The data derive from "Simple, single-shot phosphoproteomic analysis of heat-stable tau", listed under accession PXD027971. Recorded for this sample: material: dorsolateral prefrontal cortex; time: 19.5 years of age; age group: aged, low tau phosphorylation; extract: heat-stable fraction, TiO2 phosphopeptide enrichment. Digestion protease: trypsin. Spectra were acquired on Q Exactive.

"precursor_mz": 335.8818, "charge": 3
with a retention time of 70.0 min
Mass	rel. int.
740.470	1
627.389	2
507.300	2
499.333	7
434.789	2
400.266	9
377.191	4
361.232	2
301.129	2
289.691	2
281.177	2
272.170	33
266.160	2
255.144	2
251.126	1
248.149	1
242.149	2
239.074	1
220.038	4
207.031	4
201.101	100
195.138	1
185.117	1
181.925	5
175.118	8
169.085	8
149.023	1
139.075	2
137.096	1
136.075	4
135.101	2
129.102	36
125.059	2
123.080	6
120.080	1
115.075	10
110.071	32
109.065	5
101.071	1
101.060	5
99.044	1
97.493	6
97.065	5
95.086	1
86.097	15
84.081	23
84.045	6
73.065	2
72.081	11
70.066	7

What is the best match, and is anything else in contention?
- HKLQVKPR [very strong, 99%]

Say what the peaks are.
272.170	y2
110.071	Imm-H
84.081	Imm-K-NH3
86.097	Imm-L/I
72.081	Imm-V
400.266	y3
175.118	y1
499.333	y4
70.066	Imm-P
84.045	Imm-Q-NH3
627.389	y5
266.160	b2
434.789	y7²⁺
507.300	b4
361.232	b3-H2O
255.144	y2-NH3
740.470	y6
101.071	Imm-Q
248.149	b2-H2O

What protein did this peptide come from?
CRACD like (CRACDL, A0A1D5Q703, Macaca mulatta), residues 254 to 261; number of other genes with the same peptide: 2.